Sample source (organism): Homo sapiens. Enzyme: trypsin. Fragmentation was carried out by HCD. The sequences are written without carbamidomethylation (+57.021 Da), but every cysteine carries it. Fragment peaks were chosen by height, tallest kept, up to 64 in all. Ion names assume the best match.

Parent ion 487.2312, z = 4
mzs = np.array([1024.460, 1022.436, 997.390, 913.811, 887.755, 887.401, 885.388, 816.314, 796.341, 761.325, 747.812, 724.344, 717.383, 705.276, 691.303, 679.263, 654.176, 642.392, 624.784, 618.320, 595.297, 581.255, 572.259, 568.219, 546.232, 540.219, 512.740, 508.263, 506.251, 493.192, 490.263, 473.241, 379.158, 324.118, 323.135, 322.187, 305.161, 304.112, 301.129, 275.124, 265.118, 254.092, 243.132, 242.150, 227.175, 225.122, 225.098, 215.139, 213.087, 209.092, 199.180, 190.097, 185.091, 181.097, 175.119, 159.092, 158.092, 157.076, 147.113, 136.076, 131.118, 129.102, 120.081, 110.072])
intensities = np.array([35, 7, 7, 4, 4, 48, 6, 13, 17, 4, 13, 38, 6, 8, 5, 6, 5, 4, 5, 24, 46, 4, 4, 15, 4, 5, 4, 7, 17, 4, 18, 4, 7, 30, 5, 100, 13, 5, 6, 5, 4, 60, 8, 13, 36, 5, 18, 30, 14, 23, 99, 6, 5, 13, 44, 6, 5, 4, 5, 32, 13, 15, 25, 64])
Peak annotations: 175.119 -> y1 +R; 322.187 -> y2 +F; 508.263 -> y3 +W; 595.297 -> y4 +S; 724.344 -> y5 +E; 887.401 -> y6 +Y; 1024.460 -> y7 +H; 512.740 -> y7^2+; 624.784 -> y9^2+ +SH; 747.812 -> y11^2+ +DM; 796.341 -> y12^2+ +P; 227.175 -> b2 +LL; 158.092 -> y1-NH3; 305.161 -> y2-NH3; 572.259 -> y8-H2O^2+; 199.180 -> a2; 185.091 -> PD-CO internal; 213.087 -> PD internal; 225.098 -> SH internal; 242.150 -> LQ internal; 275.124 -> HH internal; 301.129 -> HY internal; 568.219 -> PDMSH internal; 705.276 -> PDMSHH internal; 110.072 -> immonium H; 120.081 -> immonium F; 136.076 -> immonium Y; 159.092 -> immonium W
Putative peptide: LLQPDMSHHYESWFR, confident, 99%
Calculated monoisotopic mass: 1944.8941 Da | Share of listed intensity explained: 65% | Bonds covered: 11 of 14 | From protein: Transcription factor Sp6 (SP6, Q3SY56) | Protein positions: 95-109 | Protein's organism: Homo sapiens | Stretches of unproven order: D5-M6, S7-H8